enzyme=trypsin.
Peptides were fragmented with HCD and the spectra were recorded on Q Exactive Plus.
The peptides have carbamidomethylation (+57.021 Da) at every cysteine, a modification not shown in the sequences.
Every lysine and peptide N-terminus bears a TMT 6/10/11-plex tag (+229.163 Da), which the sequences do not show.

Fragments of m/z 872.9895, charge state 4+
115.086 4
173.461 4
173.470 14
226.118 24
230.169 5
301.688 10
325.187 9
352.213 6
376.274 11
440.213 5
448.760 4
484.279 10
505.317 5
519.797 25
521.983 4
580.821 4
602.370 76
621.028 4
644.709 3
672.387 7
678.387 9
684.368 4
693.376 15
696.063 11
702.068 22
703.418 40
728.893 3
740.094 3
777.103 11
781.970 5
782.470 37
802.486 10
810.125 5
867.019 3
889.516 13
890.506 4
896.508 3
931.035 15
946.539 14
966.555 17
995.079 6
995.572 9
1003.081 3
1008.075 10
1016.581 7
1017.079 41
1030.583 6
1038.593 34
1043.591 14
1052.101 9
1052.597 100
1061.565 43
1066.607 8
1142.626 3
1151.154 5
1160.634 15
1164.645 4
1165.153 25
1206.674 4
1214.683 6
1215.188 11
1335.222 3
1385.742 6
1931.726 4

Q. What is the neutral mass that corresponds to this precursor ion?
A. M = (m/z − 1.00728) × 4 = 3487.929 Da.

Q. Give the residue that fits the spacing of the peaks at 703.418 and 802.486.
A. A gap of 99.068 fits valine (V), residue mass 99.068.

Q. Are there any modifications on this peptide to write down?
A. Yep: deamidation on N22.

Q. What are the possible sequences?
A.
* RPEAAAAAAPAKPAEATAPQVN(deam)GSVTPEK (99%)

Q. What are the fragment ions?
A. 1052.597 = b18++; 602.370 = y3; 1061.565 = y8; 1017.079 = b17++; 703.418 = y4; 782.470 = b12++; 1038.593 = b9; 519.797 = b9++; 1165.153 = b20++; 226.118 = PQ internal; 702.068 = b18+++; 966.555 = b16++; 931.035 = b15++; 1160.634 = y9; 693.376 = y11++; 946.539 = y7; 1043.591 = b18-H2O++; 889.516 = y6; 777.103 = b20+++; 376.274 = y1; 1215.188 = b21++ iso1; 1008.075 = b17-H2O++; 301.688 = y3++; 484.279 = b8++; 802.486 = y5; 325.187 = PQV internal; 678.387 = b17+++; 1214.683 = b21++; 1385.742 = y11; 352.213 = y4++; 810.125 = b21+++; 505.317 = y2; 230.169 = tag ion; 440.213 = PQVN(deam) internal; 580.821 = y9++; 1206.674 = b11; 521.983 = b12+++; 448.760 = b7++; 621.028 = b15+++; 684.368 = y11-H2O++; 1142.626 = y9-H2O; 1335.222 = b24-H2O++; 644.709 = b16+++; 728.893 = y12++; 896.508 = b7

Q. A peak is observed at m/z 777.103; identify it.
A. It is b20+++ at m/z 777.103: the first 20 residues (RPEAAAAAAPAKPAEATAPQ), charge 3+.